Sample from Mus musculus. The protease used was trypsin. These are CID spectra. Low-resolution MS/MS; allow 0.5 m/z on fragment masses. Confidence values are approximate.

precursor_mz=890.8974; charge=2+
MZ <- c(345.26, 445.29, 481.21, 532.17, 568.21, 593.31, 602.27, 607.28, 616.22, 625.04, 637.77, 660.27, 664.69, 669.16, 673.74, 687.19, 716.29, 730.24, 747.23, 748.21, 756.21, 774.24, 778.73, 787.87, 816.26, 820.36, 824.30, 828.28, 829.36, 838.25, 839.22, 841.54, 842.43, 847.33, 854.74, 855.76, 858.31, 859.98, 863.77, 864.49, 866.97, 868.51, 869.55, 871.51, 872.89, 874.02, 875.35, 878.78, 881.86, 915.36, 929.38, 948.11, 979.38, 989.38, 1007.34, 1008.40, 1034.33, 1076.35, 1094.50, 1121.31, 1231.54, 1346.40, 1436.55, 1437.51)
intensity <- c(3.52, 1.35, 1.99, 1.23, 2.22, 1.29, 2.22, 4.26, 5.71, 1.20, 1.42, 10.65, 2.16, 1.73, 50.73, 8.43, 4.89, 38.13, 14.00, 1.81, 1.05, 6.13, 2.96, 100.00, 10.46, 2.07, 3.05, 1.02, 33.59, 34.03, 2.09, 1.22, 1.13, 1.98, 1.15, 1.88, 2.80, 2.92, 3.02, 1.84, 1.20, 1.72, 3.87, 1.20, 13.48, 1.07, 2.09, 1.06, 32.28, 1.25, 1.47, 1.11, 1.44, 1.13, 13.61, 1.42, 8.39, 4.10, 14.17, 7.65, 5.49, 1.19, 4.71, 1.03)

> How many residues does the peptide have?
Its length is 13 residues.

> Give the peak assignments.
y6 = 687.19, y7 = 774.24, y9 = 1034.33, y10 = 1121.31, y12 = 1436.55, b1 = 345.26, b3 = 660.27, b4 = 747.23, b6 = 1007.34, b7 = 1094.50, b8 = 1231.54, b8²⁺ = 616.22, b9²⁺ = 673.74, b10²⁺ = 730.24, b11²⁺ = 787.87, b12²⁺ = 838.25, b7-H2O = 1076.35, b12-H2O²⁺ = 829.36, a5 = 816.26, precursor-H2O²⁺ = 881.86, b4 13C = 748.21, b6 13C = 1008.40, y12 13C = 1437.51

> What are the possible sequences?
[TMT6plex]-DWESPYSHDLDTS - 99%

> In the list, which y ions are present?
y6, y7, y9, y10 and y12.

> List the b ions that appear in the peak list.
b1, b3, b4, b6, b7, b8, b9, b10, b11 and b12.

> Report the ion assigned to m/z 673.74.
The m/z 673.74 peak is b9²⁺, meaning the first 9 residues (DWESPYSHD), charge 2+.

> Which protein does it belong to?
5'-3' exonuclease PLD3 (Pld3, O35405), residues 465 to 477; it is shared, with other genes numbering 1.